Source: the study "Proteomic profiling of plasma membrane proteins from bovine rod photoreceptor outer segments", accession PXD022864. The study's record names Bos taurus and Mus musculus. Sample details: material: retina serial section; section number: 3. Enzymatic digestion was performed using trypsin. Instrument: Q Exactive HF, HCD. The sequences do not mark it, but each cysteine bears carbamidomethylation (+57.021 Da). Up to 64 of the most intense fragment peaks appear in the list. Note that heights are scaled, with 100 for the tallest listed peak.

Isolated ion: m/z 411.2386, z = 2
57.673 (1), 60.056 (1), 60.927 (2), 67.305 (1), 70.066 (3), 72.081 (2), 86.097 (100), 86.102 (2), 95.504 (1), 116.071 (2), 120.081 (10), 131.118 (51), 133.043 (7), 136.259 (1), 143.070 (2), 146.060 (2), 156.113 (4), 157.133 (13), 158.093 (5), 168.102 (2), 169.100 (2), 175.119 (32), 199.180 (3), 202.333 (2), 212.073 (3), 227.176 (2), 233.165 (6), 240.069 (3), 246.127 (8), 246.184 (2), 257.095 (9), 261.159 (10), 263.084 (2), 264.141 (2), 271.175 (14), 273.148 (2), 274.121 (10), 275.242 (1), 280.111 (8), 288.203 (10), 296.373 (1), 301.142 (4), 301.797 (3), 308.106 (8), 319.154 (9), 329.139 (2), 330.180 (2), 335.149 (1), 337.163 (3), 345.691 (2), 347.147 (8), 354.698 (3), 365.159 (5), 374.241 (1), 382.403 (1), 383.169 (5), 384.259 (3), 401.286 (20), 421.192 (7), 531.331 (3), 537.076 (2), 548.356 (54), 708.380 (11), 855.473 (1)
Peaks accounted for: 86.10 (immonium L/I), 548.36 (y4), 175.12 (y1), 401.29 (y3), 271.18 (y2-NH3), 261.16 (FL internal), 288.20 (y2), 274.12 (b3), 120.08 (immonium F), 246.13 (a3), 421.19 (b4), 233.17 (FL-CO internal), 158.09 (y1-NH3), 531.33 (y4-NH3), 384.26 (y3-NH3), 199.18 (LL-CO internal), 227.18 (LL internal), 374.24 (FLL internal)
Best match: MAAFLLR (confidence 85%)
Modified residues: none
Elemental formula: C38H64N10O8S
Theoretical neutral mass: 820.4629 Da
Precursor error: -0.3 ppm
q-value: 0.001
Neutral mass: 820.463 Da
Residues the ladder does not order: M1-A3